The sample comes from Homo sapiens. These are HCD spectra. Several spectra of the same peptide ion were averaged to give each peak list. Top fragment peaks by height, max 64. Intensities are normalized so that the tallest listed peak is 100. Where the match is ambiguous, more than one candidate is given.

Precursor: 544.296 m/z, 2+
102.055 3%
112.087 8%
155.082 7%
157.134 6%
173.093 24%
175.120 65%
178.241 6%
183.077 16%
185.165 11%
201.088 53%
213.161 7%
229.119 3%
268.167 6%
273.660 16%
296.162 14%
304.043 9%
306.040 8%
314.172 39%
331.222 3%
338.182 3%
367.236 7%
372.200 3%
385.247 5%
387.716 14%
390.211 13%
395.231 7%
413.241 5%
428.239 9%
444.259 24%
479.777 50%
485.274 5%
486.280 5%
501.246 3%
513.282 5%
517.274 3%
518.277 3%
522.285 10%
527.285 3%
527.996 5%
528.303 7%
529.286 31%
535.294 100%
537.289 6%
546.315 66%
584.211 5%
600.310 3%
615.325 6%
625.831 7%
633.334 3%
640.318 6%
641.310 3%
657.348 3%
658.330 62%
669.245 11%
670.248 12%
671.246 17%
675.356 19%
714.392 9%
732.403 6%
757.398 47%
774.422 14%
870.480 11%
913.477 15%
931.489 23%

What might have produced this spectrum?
{"EALVETNRR": 0.99}

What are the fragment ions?
102.06 -> a1; 112.09 -> imm(R-NH3); 173.09 -> a2; 175.12 -> y1; 183.08 -> b2-H2O; 185.17 -> LV-CO internal; 201.09 -> b2; 213.16 -> LV internal; 229.12 -> VE internal; 273.66 -> y4²⁺; 296.16 -> b3-H2O; 314.17 -> b3; 331.22 -> y2; 338.18 -> y5²⁺; 372.20 -> TNR internal; 385.25 -> a4; 387.72 -> y6²⁺; 395.23 -> b4-H2O; 413.24 -> b4; 428.24 -> y3-NH3; 444.26 -> y7²⁺; 479.78 -> y8²⁺; 501.25 -> ETNR internal; 528.30 -> y4-H2O; 529.29 -> y4-NH3; 535.29 -> prec-H2O²⁺; 546.32 -> y4; 657.35 -> y5-H2O; 658.33 -> y5-NH3; 675.36 -> y5; 774.42 -> y6; 870.48 -> y7-NH3; 913.48 -> b8

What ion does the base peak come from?
The ion prec-H2O²⁺ accounts for m/z 535.294: the whole peptide after loss of water.

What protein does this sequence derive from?
Keratin, type I cuticular Ha1 (KRT31, Q15323), residues 233 to 241 (not unique: other genes encoding it, 2).